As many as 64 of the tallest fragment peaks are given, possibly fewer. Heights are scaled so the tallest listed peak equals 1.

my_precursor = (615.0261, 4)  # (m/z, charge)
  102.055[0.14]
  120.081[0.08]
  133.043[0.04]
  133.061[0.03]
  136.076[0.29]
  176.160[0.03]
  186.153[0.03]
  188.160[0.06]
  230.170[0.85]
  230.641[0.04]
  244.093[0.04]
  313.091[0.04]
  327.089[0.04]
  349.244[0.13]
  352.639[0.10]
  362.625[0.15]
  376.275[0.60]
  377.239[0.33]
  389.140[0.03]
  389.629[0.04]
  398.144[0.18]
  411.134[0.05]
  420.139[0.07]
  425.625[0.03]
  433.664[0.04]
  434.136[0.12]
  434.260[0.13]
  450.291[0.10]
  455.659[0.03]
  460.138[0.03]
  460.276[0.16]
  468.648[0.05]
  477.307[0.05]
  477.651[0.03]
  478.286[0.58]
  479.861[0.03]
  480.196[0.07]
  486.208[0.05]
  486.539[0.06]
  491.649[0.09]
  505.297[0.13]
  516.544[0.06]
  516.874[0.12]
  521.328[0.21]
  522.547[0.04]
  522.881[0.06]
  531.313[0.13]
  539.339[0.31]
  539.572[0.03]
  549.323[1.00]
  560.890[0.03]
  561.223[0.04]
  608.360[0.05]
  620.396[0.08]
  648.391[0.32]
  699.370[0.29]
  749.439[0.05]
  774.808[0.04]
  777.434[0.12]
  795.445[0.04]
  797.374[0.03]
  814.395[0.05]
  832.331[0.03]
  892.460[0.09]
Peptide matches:
1) [TMT6plex]-FTAVEDQYYC[Carbamidomethyl]VDC[Carbamidomethyl]YK[TMT6plex] with a calcium ion in place of two protons (+37.947 Da) (unlocalised)	good, 90%
Organism: Mus musculus
Neutral mass: 2456.075 Da
Marked peaks:
  102.055[0.14] [imm E]
  120.081[0.08] [imm F]
  133.043[0.04] [imm C(cam)]
  133.061[0.03] [?]
  136.076[0.29] [imm Y]
  176.160[0.03] [?]
  186.153[0.03] [?]
  188.160[0.06] [?]
  230.170[0.85] [tag ion]
  230.641[0.04] [?]
  244.093[0.04] [int. DQ]
  313.091[0.04] [?]
  327.089[0.04] [?]
  349.244[0.13] [a1]
  352.639[0.10] [?]
  362.625[0.15] [?]
  376.275[0.60] [y1]
  377.239[0.33] [b1]
  389.140[0.03] [?]
  389.629[0.04] [?]
  398.144[0.18] [?]
  411.134[0.05] [?]
  420.139[0.07] [?]
  425.625[0.03] [?]
  433.664[0.04] [?]
  434.136[0.12] [?]
  434.260[0.13] [?]
  450.291[0.10] [a2]
  455.659[0.03] [?]
  460.138[0.03] [?]
  460.276[0.16] [b2-H2O]
  468.648[0.05] [?]
  477.307[0.05] [?]
  477.651[0.03] [?]
  478.286[0.58] [b2]
  479.861[0.03] [?]
  480.196[0.07] [?]
  486.208[0.05] [?]
  486.539[0.06] [?]
  491.649[0.09] [?]
  505.297[0.13] [?]
  516.544[0.06] [?]
  516.874[0.12] [?]
  521.328[0.21] [a3]
  522.547[0.04] [?]
  522.881[0.06] [?]
  531.313[0.13] [b3-H2O]
  539.339[0.31] [y2]
  539.572[0.03] [?]
  549.323[1.00] [b3]
  560.890[0.03] [?]
  561.223[0.04] [?]
  608.360[0.05] [?]
  620.396[0.08] [a4]
  648.391[0.32] [b4]
  699.370[0.29] [y3]
  749.439[0.05] [a5]
  774.808[0.04] [y9-NH3(2+)]
  777.434[0.12] [b5]
  795.445[0.04] [?]
  797.374[0.03] [?]
  814.395[0.05] [?]
  832.331[0.03] [?]
  892.460[0.09] [b6]

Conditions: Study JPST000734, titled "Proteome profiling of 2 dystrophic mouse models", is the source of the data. The biological material was derived from Mus musculus. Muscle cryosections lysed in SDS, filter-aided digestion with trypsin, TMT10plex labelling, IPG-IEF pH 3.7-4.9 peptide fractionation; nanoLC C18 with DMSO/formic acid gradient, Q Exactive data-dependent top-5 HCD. Conditions of this sample: strain: C57BL/6 background; material: tibialis anterior muscle; health: mixed: healthy and Duchenne muscular dystrophy models; time: 16 weeks of age; multiplexed genotypes: wild type, mdx, mdx52 (3 mice each); fraction: IEF fraction 11. Enzyme: trypsin. Precursors were fragmented using HCD; instrument: Q Exactive.